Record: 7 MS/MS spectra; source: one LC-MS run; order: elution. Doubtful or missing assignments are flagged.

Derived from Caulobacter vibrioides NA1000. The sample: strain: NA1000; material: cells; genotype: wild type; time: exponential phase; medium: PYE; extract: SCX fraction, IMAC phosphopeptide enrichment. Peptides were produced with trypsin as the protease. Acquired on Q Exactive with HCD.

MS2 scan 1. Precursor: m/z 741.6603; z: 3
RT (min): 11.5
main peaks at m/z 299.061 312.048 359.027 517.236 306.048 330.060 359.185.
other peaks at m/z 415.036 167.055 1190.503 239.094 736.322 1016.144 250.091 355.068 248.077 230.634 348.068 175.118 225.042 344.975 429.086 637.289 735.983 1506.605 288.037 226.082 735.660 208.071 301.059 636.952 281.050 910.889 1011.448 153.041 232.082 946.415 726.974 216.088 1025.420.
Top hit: ANEATTERAMDSNDQERER
Confidence: 60%
Assigned peaks: 517.236 -> y8++; 359.185 -> y5++; 1190.503 -> b11; 736.322 -> precursor-NH3+++ isotope; 230.634 -> y3++; 175.118 -> y1; 637.289 -> y16+++ isotope; 735.983 -> precursor-NH3+++; 1506.605 -> b14; 735.660 -> precursor-H2O+++; 636.952 -> y16+++; 910.889 -> y15-NH3++; 946.415 -> y16-NH3++

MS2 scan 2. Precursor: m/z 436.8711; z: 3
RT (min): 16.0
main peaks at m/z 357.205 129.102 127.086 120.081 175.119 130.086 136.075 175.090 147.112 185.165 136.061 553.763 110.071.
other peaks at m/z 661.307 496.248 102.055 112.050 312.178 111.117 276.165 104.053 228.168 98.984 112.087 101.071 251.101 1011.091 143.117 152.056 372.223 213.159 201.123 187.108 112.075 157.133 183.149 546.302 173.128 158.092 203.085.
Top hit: AMDYDPAVRDR
Confidence: 90%
Error: -1.0 ppm | From protein: AtzE family amidohydrolase (CCNA_02696, A0A0H3CAH9) | Position in protein: 325-335
Assigned peaks: 357.205 -> y6++; 175.119 -> y1; 136.075 -> imm Y; 175.090 -> a2; 553.763 -> y9++; 496.248 -> y8++; 104.053 -> imm M; 112.087 -> imm R-NH3; 158.092 -> y1-NH3; 203.085 -> b2

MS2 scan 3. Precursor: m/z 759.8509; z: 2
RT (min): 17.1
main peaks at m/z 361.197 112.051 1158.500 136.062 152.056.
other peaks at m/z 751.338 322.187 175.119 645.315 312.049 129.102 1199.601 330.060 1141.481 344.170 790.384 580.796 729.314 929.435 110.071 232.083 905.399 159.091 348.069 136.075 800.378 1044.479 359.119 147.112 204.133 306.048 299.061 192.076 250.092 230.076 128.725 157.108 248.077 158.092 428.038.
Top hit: NDEVRDSQVDWR
Confidence: 99%
Error: +0.9 ppm | From protein: TonB-dependent outer membrane receptor ChvT (chvT, A0A0H3CCA6) | Position in protein: 226-237
Assigned peaks: 361.197 -> y2; 1158.500 -> b10; 751.338 -> precursor-NH3++; 175.119 -> y1; 645.315 -> y10++; 1141.481 -> b10-NH3; 344.170 -> y2-NH3; 790.384 -> y6; 580.796 -> y9++; 729.314 -> b6; 159.091 -> imm W; 1044.479 -> y8-NH3; 359.119 -> b3; 230.076 -> b2; 157.108 -> y1-H2O; 158.092 -> y1-NH3

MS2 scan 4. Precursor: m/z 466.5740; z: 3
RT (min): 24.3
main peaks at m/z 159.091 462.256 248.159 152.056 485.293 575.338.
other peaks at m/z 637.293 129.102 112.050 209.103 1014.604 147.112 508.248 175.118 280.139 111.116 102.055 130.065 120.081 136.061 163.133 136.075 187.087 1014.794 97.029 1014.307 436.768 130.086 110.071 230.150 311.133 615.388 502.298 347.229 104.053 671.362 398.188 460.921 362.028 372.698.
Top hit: AHALDEWIDVTK
Confidence: 99%
Error: +1.1 ppm | From protein: Aminoacyl-histidine dipeptidase (CCNA_03127, A0A0H3CE08) | Position in protein: 400-411
Assigned peaks: 159.091 -> imm W; 462.256 -> y4; 248.159 -> y2; 575.338 -> y5; 637.293 -> b6; 129.102 -> y1-H2O; 209.103 -> b2; 147.112 -> y1; 508.248 -> b5; 280.139 -> b3; 102.055 -> imm E; 130.086 -> y1-NH3; 110.071 -> imm H; 230.150 -> y2-H2O; 347.229 -> y3; 372.698 -> y6-NH3++

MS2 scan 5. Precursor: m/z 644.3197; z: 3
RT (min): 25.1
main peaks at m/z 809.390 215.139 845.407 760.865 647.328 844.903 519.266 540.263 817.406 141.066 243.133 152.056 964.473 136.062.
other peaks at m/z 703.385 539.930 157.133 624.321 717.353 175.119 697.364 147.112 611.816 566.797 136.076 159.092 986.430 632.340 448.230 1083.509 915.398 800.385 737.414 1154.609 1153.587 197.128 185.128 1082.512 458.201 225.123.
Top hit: ELAPSWDRSADAIAWSR
Confidence: 99%
Error: +2.0 ppm | From protein: Acylamino-acid-releasing enzyme (CCNA_02065, A0A0H3C9P9) | Position in protein: 335-351
Assigned peaks: 809.390 -> y14++; 215.139 -> a2; 845.407 -> y15++ isotope; 760.865 -> y13++; 844.903 -> y15++; 519.266 -> y4; 540.263 -> y14+++ isotope; 243.133 -> b2; 703.385 -> y6; 539.930 -> y14+++; 157.133 -> int LA-CO; 717.353 -> y12++; 175.119 -> y1; 566.797 -> y10++; 159.092 -> imm W; 632.340 -> y5; 448.230 -> y3; 800.385 -> y14-H2O++; 185.128 -> int LA; 225.123 -> b2-H2O

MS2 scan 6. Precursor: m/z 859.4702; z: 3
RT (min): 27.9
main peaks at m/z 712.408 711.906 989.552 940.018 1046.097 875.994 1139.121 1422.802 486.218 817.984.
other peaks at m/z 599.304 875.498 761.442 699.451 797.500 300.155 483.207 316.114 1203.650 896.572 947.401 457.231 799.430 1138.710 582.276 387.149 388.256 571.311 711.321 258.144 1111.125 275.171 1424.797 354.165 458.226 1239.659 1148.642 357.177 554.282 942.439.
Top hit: VAEGEIVEDLVPGRINGEPTLLQK
Confidence: 99%
Error: +1.2 ppm | From protein: DNA-directed RNA polymerase subunit beta (rpoB, B8GZW7) | Position in protein: 631-654
Assigned peaks: 712.408 -> y13++ isotope; 711.906 -> y13++; 989.552 -> y18++; 940.018 -> y17++; 1046.097 -> y19++; 875.994 -> y16++ isotope; 1139.121 -> y21++; 1422.802 -> y13; 486.218 -> b5; 817.984 -> y15++; 599.304 -> b6; 875.498 -> y16++; 761.442 -> y14++; 300.155 -> b3; 316.114 -> int EGE; 1203.650 -> y22++; 457.231 -> int IVED; 387.149 -> int AEGE; 388.256 -> y3; 571.311 -> a6; 258.144 -> y2-NH3; 275.171 -> y2; 458.226 -> a5; 357.177 -> b4; 942.439 -> b9

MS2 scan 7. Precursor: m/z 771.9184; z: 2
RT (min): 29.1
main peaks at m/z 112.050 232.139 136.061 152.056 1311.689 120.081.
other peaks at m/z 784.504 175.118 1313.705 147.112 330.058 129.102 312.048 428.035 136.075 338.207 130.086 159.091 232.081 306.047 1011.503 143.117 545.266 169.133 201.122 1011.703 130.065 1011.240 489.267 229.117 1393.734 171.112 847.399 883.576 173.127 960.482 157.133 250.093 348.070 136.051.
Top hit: (pyro)-QLIVELYRPTDGR
Confidence: 90%
Error: +1.3 ppm | From protein: Aconitate hydratase (acnA, A0A0H3CE29) | Position in protein: 847-859
Assigned peaks: 232.139 -> y2; 1311.689 -> b11; 175.118 -> y1; 136.075 -> imm Y; 338.207 -> b3; 545.266 -> y5; 847.399 -> y7-NH3; 960.482 -> y8-NH3